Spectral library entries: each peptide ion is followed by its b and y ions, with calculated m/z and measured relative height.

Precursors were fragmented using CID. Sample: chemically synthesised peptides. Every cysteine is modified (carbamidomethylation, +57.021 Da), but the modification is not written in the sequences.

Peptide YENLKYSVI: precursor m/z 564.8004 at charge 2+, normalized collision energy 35
231.170	8	y2+
293.113	36	b2+
318.202	1	y3+
407.156	14	b3+
418.747	2	y7++
449.719	6	b7++
481.266	23	y4+
499.253	50	b8++
520.240	34	b4+
609.361	33	y5+
648.335	17	b5+
722.445	14	y6+
811.398	7	b6+
836.488	84	y7+
898.430	20	b7+
965.530	4	y8+
997.499	100	b8+